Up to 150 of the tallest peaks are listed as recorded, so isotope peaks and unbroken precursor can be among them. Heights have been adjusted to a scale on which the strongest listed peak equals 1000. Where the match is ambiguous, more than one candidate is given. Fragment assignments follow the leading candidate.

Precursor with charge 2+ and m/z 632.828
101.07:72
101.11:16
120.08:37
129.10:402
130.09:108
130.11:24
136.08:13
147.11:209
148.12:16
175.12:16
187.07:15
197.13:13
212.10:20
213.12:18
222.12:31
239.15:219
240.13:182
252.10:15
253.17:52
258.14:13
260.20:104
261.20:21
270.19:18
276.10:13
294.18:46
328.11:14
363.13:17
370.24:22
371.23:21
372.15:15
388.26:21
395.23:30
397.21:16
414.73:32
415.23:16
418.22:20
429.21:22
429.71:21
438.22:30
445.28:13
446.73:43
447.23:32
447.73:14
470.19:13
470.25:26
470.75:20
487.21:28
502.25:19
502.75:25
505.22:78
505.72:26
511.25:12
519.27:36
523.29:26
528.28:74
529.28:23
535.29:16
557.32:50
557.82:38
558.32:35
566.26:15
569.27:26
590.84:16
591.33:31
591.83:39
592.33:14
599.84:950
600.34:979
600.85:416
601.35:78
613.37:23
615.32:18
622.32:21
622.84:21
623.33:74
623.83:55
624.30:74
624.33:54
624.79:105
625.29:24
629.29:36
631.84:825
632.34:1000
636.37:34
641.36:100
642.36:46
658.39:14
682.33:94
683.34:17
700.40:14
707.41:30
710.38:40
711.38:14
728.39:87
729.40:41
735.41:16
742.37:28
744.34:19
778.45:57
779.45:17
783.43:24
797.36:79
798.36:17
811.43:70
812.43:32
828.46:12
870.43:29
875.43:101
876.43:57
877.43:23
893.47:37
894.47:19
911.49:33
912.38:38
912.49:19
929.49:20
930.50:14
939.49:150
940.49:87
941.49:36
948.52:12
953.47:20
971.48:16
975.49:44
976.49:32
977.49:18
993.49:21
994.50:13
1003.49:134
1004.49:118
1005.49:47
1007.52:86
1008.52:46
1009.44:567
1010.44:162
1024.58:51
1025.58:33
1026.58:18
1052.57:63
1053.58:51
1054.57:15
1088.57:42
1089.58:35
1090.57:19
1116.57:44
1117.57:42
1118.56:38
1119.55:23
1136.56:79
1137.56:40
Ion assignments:
147.11  y1
294.18  y2
395.23  y3
523.29  y4
636.37  y5
707.41  y6
778.45  y7
893.47  y8
1007.52  y9
1136.56  y10
258.14  b2
487.21  b4
629.29  b6
742.37  b7
870.43  b8
971.48  b9
129.10  y1-H2O
130.09  y1-NH3
240.13  b2-H2O
470.19  b4-NH3
953.47  b9-H2O
101.11  a1
101.07  Q immonium
120.08  F immonium
130.11  y1-H2O iso1
148.12  y1 iso1
779.45  y7 iso1
894.47  y8 iso1
1008.52  y9 iso1
1137.56  y10 iso1
Suggested sequence: KENDAALQTFK
Match confidence: 99%
PTMs: none; Formula: C55H89N15O19; Theoretical neutral mass: 1263.6459 Da; Explained intensity: 16%
Likely co-fragmented peptide: LREEISM(+15.99)QIK (2+), giving y2 260.20, b2 270.19, y3 388.26, b4 528.28, y4 535.29, y5 622.32, b5 641.36, b6 728.39, y6 735.41, b7 875.43, y8 993.49, b8 1003.49, b9 1116.57

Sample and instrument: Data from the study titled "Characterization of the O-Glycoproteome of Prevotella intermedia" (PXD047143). This sample is of Prevotella intermedia ATCC 25611 = DSM 20706 origin. Recorded for this sample: strain: ATCC 25611. Enzyme used for proteolysis: trypsin. Note that the instrument was Orbitrap Fusion Lumos.